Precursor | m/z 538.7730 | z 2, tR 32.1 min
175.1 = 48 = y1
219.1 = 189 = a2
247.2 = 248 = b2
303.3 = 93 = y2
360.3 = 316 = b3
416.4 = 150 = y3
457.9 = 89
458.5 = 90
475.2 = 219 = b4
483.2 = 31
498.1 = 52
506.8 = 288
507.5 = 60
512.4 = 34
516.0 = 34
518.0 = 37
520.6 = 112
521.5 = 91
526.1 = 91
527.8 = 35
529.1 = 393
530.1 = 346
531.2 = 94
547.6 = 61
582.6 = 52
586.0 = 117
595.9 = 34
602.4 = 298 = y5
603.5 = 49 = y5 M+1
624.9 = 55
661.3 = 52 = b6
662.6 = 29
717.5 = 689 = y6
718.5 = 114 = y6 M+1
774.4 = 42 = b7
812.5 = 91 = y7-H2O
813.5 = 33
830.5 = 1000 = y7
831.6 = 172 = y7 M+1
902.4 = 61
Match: M(ox)VLDGEIQR, 0.99
Formula: C44H77N13O16S
Calculated monoisotopic mass: 1075.5332 Da
Cleavages seen: 6 of 8
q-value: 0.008
Order not shown by the fragments: M1-V2, G5-E6

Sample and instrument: This sample is of Magallana gigas origin. Sample details: material: gill mitochondria. The proteins underwent trypsin digestion. Precursors were fragmented using CID. MS2 resolution: low (0.5 m/z tolerance).